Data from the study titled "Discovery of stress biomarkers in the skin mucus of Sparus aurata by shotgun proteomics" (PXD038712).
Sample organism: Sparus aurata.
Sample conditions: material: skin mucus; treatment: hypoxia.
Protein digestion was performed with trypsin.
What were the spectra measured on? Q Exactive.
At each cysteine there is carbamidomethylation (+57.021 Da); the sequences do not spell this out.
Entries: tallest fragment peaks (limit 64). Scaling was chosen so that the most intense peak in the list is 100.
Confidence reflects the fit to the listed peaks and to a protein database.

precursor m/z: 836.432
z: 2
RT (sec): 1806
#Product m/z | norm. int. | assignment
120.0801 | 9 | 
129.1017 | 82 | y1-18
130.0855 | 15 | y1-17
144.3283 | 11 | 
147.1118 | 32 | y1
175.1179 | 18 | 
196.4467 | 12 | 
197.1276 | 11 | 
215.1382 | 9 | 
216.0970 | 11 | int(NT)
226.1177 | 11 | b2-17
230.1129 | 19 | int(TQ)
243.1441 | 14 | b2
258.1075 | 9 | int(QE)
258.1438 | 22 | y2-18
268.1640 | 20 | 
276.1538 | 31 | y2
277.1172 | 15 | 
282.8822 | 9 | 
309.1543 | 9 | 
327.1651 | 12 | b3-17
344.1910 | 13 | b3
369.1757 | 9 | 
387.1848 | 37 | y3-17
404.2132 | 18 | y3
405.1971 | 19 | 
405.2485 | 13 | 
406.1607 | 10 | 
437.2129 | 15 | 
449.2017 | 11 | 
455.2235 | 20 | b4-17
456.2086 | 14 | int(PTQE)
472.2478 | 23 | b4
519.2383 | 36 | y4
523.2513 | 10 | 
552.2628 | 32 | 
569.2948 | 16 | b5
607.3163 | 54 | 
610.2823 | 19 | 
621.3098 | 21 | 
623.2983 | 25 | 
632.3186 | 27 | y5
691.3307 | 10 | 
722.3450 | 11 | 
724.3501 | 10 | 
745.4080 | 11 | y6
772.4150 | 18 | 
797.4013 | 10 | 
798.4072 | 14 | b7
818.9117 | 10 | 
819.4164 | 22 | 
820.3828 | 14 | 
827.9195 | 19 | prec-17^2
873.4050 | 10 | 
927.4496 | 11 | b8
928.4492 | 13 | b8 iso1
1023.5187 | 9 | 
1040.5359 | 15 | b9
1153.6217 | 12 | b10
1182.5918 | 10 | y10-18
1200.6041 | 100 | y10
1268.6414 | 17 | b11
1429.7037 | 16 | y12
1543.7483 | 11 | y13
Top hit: KNTQPTQEIIDQEK (prob. 0.99)
PTMs: none | Share of listed intensity explained: 59% | Cleavages seen: 12 of 13 | Protein match: Thymosin beta (tmsb1, A0A671W855) | Position in protein: 34-47 | Organism: Sparus aurata